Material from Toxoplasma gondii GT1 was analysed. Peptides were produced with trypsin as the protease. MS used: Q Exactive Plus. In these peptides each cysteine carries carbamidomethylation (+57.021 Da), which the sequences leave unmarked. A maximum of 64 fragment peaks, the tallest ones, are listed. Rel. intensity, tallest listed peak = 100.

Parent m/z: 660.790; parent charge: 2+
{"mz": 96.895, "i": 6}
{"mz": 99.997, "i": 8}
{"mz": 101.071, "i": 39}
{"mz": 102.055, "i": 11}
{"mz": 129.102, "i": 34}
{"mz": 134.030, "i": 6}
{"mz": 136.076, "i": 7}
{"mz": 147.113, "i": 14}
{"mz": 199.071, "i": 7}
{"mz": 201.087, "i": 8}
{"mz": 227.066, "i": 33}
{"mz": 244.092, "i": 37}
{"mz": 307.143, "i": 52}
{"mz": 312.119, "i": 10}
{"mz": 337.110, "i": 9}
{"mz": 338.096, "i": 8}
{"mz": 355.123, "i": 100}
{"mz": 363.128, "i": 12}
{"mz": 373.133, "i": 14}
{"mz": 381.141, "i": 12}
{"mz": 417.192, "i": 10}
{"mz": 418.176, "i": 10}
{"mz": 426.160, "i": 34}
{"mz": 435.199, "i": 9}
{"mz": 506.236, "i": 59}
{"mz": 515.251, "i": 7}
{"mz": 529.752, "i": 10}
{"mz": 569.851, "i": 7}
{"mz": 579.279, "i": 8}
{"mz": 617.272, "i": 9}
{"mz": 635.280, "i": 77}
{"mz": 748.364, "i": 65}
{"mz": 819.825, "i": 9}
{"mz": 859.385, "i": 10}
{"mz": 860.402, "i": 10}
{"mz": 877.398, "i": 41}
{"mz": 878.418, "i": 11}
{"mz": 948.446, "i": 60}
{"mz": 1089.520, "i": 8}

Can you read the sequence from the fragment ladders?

Precursor m/z 660.790, charge 2+, neutral mass 1319.565 Da.

y ladder (C-terminus first), start = water + proton (19.018):
y1 147.113: +128.095 = K
y2 307.143: +160.030 = C(+57.02)
y3 435.199: +128.056 = Q
y4 506.236: +71.037 = A
y5 635.280: +129.044 = E
y6 748.364: +113.084 = L/I
y7 877.398: +129.034 = E
y8 948.446: +71.048 = A
Final y -> MH+: 372.13 = a gap (residues unknown)

The steps fix [372.13]AELEAQCK, where a mass stands for residues that they leave open. L is written for L/I.

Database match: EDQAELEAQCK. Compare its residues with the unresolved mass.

372.13 = EDQ (calculated 372.128)
Peptide mass: 1319.566 Da (calculated).

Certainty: 99%
Fragment ions: 147.113 (y1) | 307.143 (y2) | 435.199 (y3) | 506.236 (y4) | 635.280 (y5) | 748.364 (y6) | 877.398 (y7) | 948.446 (y8) | 373.133 (b3) | 129.102 (y1-H2O) | 417.192 (y3-H2O) | 418.176 (y3-NH3) | 617.272 (y5-H2O) | 859.385 (y7-H2O) | 529.752 (y9-H2O 2+) | 227.066 (b2-H2O) | 355.123 (b3-H2O) | 426.160 (b4-H2O) | 102.055 (a1) | 201.087 (int. AE) | 244.092 (int. DQ) | 101.071 (imm. Q)